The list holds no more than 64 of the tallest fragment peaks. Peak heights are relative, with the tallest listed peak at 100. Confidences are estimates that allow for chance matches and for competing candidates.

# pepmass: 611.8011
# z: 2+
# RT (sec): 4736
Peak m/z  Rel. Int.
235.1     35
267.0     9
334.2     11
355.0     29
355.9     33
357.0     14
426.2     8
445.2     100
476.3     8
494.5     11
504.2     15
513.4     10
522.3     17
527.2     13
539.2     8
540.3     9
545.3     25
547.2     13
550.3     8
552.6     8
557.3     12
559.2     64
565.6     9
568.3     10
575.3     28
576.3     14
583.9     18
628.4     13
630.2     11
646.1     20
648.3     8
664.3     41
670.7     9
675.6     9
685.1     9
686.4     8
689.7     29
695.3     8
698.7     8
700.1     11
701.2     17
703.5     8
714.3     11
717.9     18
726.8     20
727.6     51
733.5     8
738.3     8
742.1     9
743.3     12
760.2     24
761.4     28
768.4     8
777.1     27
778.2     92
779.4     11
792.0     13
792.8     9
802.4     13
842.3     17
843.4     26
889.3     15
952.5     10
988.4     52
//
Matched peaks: 445.2 y4+ | 559.2 y5+ +N | 630.2 y6+ +A | 701.2 y7+ +A | 802.4 y8+ +T | 889.3 y9+ +S | 988.4 y10+ +V | 334.2 b3+ +AYV | 522.3 b5+ +ST | 664.3 b7+ +AA | 778.2 b8+ +N | 504.2 b5-H2O+ | 575.3 b6-H2O+ | 235.1 y2+ or b2+ | 576.3 b6-H2O+ 13C | 779.4 b8+ 13C
Proposed peptide: AYVSTAANPITD 0.99
Precursor error: -0.1 ppm
Cleavages seen: 7 of 11
Protein match: Alcohol dehydrogenase 4 (adh4, Q09669)
Position in protein: 245-256
Organism: Schizosaccharomyces pombe
Observed mass: 1221.588 Da
Specificity: one end was not made by the enzyme
Residues the ladder does not order: A1-Y2, P9-D12

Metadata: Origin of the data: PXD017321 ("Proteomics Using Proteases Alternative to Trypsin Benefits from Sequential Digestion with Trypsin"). The sample analysed here came from Schizosaccharomyces pombe OY26. Sample conditions: strain: oy26; material: whole cell lysate; extract: in-gel digest with GluC. For digestion, Glu-C was used. Instrument used: LTQ Orbitrap Elite. Fragmentation used: CID. Fragments were measured at unit resolution, so match them within 0.5 m/z.